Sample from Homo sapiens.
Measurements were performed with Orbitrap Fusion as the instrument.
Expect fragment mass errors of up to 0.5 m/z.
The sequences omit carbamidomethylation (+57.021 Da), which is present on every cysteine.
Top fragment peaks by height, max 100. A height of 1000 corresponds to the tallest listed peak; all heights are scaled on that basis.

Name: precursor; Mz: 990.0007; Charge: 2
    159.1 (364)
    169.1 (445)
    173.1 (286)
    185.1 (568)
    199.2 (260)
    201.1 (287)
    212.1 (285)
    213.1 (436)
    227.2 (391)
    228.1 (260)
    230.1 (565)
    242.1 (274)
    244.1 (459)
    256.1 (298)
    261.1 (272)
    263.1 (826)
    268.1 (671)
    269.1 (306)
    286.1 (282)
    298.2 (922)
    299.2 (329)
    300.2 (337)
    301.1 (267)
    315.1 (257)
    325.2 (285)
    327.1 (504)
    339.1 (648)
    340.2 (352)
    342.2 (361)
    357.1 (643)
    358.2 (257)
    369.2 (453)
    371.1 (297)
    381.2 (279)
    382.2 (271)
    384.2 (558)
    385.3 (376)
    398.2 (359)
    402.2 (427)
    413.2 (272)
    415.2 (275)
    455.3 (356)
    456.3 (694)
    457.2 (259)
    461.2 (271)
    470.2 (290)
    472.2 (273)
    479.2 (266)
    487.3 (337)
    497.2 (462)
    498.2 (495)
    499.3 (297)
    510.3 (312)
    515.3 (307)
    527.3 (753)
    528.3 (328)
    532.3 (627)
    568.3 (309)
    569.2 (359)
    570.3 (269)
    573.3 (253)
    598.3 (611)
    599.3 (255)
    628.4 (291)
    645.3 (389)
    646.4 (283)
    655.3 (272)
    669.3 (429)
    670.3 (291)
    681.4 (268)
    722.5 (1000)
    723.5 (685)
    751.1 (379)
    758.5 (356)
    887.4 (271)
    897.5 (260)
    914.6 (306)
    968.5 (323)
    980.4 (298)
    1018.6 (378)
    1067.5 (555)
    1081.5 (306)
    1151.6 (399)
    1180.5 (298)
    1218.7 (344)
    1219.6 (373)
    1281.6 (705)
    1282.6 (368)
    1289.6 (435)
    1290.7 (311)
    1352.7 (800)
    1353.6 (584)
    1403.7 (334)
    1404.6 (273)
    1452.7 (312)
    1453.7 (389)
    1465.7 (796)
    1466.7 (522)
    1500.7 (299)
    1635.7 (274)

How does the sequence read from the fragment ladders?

The precursor at m/z 990.0007 with charge 2+ has a neutral mass of 1977.987 Da.

From a start of water plus a proton (19.018), the y ions read from the C-terminal end:
y ion 268.1: +249.1 = a gap of unknown composition
y ion 369.2: +101.1 = T
y ion 532.3: +163.1 = Y
y ion 758.5: +226.2 = possibly E + P, or L/I + L/I (order not shown)
y ion 887.4: +128.9 = E
y ion 1018.6: +131.2 = M
y ion 1218.7: +200.1 = possibly A + E, or L/I + S, or T + V (order not shown)
y ion 1289.6: +70.9 = A
y ion 1452.7: +163.1 = Y
MH+ - last y ion: 526.3 = a gap of unknown composition

b series read N-terminus first; origin at a proton (1.007):
b2 230.1: +229.1 = possibly D + N, or K/Q + T (order not shown)
b3 327.1: +97.0 = P
b4 398.2: +71.1 = A
b5 527.3: +129.1 = E

Combined: <229.1>PAEYA<200.1>ME<226.2>YT<249.1>. These steps give only the mass of each gap.

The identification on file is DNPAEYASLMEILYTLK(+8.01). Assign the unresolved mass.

- DN: calculated 229.070, observed 229.1
- SL: calculated 200.116, observed 200.1
- IL: calculated 226.168, observed 226.2
- LK(+8.01): calculated 249.193, observed 249.1
Whole peptide: calculated 1977.985 Da, measured 1977.987.

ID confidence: secure, 99%
Assigned peaks:
- 268.1: y2
- 369.2: y3
- 532.3: y4
- 758.5: y6
- 887.4: y7
- 1018.6: y8
- 1218.7: y10
- 1289.6: y11
- 1452.7: y12
- 230.1: b2
- 327.1: b3
- 398.2: b4
- 527.3: b5
- 628.4: y5-17
- 212.1: b2-18
- 381.2: b4-17
- 510.3: y8^2 or b5-17
- 645.3: y5 or y11^2
- 528.3: b5+i
- 1290.7: y11+i